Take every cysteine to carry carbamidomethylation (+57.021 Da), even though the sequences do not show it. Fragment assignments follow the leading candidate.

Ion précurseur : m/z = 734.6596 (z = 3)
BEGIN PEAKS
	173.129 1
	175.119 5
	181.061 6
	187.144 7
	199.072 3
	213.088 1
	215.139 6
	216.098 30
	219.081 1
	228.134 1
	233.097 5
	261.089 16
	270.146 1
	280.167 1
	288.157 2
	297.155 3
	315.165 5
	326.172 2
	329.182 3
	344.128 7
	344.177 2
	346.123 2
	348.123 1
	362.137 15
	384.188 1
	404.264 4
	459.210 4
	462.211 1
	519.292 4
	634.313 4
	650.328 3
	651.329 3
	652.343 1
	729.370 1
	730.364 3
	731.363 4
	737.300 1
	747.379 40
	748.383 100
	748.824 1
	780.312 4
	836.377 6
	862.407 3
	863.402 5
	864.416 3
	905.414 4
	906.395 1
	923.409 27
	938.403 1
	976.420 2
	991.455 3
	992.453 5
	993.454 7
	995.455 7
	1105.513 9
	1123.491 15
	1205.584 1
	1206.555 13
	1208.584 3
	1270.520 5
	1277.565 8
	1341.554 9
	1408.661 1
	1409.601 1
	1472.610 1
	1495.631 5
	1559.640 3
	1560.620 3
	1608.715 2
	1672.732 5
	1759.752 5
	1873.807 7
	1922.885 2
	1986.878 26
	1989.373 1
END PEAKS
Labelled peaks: 175.119 [y1], 404.264 [y3], 519.292 [y4], 634.313 [y5], 836.377 [y7], 923.409 [y8], 462.211 [y8++], 1123.491 [y10], 1270.520 [y11], 1341.554 [y12], 1472.610 [y13], 1559.640 [y14], 780.312 [y14++], 1672.732 [y15], 1759.752 [y16], 1873.807 [y17], 1986.878 [y18], 216.098 [b2], 329.182 [b3], 730.364 [b7], 905.414 [y8-H2O], 906.395 [y8-NH3], 976.420 [y9-H2O], 1277.565 [y12-CH4SO], 1495.631 [y14-CH4SO], 1608.715 [y15-CH4SO], 1922.885 [y18-CH4SO], 199.072 [b2-NH3], 270.146 [internal-SLS-H2O], 288.157 [internal-SLS], 297.155 [internal-LNS-H2O], 315.165 [internal-LNS], 348.123 [internal-AM[Oxidation]E]
Ranked matches:
1) SQLNSLSMAM[Oxidation]EASSDDDTKR, very high, 98%
Modifications: oxidation on M10
Calculated mass: 2200.9576 Da
Error: -0.3 ppm
Intensity explained: 41%
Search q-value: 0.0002
Order not shown by the fragments: S1-Q2, E11-A12, S14-D15, T18-K19

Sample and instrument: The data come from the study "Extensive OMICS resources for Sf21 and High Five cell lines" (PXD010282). The study covers Spodoptera frugiperda and Trichoplusia ni. The sample: strain: High Five; material: cells; extract: tryptic peptides, high pH reversed-phase prefractionated; method: MaxQuant Andromeda peak list, HCD FTMS. Proteins were cut into peptides with trypsin. Peaks come from MaxQuant's processed lists, in which most multiply charged fragments are given as 1+.